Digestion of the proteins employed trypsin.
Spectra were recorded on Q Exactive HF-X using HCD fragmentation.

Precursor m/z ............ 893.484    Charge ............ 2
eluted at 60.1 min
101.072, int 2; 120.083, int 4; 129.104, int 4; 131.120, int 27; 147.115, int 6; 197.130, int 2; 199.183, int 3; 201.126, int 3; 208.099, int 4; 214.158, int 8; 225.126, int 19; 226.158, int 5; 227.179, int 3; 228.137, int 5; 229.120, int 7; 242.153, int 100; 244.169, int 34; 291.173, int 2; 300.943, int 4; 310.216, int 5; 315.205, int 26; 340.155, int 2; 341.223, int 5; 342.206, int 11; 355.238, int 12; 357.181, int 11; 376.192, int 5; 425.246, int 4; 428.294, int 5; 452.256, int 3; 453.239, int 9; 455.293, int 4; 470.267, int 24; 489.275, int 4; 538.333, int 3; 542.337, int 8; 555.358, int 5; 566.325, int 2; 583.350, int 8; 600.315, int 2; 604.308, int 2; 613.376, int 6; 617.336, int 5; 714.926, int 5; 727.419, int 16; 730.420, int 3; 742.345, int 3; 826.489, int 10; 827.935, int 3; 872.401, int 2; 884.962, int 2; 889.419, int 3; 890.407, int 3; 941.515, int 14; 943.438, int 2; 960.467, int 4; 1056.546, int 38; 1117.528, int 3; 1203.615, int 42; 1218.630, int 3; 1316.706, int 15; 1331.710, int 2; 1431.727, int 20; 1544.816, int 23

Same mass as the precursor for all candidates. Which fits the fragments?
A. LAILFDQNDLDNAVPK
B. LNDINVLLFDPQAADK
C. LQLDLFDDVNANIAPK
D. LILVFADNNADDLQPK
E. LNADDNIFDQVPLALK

C, LQLDLFDDVNANIAPK. Matching the b and y ions to the spectrum gives 2 for A, 2 for B, 19 for C, 3 for D and 2 for E.

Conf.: 0.99
Fragment ions:
imm. Q 101.072
imm. F 120.083
y1-H2O 129.104
y1 147.115
int(LD-CO) 201.126
a2 214.158
b2-NH3 225.126
y2-H2O 226.158
int(NI) 228.137
int(LD) 229.120
b2 242.153
y2 244.169
y3 315.205
int(LDL) 342.206
b3 355.238
int(QLD) 357.181
int(DLF) 376.192
y4 428.294
b4-H2O 452.256
b4-NH3 453.239
b4 470.267
int(LDLF) 489.275
y5 542.337
a5 555.358
b5-NH3 566.325
b5 583.350
y6 613.376
y7 727.419
b6 730.420
y8 826.489
y15-H2O++ 827.935
prec-NH3++ 884.962
y9 941.515
y10 1056.546
y11 1203.615
y12 1316.706
y13 1431.727
y14 1544.816